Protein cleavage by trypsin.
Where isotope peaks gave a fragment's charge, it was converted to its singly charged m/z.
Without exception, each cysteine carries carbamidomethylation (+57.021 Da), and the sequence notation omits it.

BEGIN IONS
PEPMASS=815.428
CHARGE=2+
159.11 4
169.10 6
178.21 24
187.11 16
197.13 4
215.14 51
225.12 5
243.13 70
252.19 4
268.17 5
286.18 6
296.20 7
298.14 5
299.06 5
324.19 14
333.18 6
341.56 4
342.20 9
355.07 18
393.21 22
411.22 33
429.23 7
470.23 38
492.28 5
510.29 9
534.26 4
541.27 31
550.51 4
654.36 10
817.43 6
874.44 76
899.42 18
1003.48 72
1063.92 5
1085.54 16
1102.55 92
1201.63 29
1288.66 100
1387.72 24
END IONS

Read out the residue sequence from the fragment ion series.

Since the precursor at m/z 815.428 has charge 2+, its neutral mass is 1628.841 Da.

y ions: C-terminus first, starting mass water plus a proton (19.018):
y 333.18: +314.16 = a gap that may be K + W (this step gives no order)
y 470.23: +137.05 = H
y 541.27: +71.04 = A
y 654.36: +113.09 = L/I
y 817.43: +163.07 = Y
y 874.44: +57.01 = G
y 1003.48: +129.04 = E
y 1102.55: +99.07 = V
y 1201.63: +99.08 = V
y 1288.66: +87.03 = S
y 1387.72: +99.06 = V
Subtract the last y ion from the whole peptide (MH+): 242.13 = a gap that may be E + L/I, or K + N (this step gives no order)

b ions read from the N-terminal end; the starting point is a proton (1.007):
b2 243.13: +242.12 = a gap that may be E + L/I, or K + N (this step gives no order)
b3 342.20: +99.07 = V
b4 429.23: +87.03 = S

Partial sequence: <gap 242.12>VSVVEGYLAH<gap 314.16>. Read L as L or I.

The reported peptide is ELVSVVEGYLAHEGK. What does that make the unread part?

EL accounts for the 242.12 gap (calc. 242.127).
EGK accounts for the 314.16 gap (calc. 314.159).
The peptide's calculated mass is 1628.841 Da.

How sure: 99%
Annotation:
- y12+, 1288.66
- y10+, 1102.55
- y8+, 874.44
- y9+, 1003.48
- b2+, 243.13
- a2+, 215.14
- y4+, 470.23
- b4-H2O+, 411.22
- y5+, 541.27
- y11+, 1201.63
- y13+, 1387.72
- y10-NH3+, 1085.54
- y2-NH3+, 187.11
- b3-H2O+, 324.19
- y6+, 654.36
- b3+, 342.20
- b5-H2O+, 510.29
- b4+, 429.23
- internal-VSV, 286.18
- y3+, 333.18
- y7+, 817.43
- b2-H2O+, 225.12
- internal-VSV-H2O, 268.17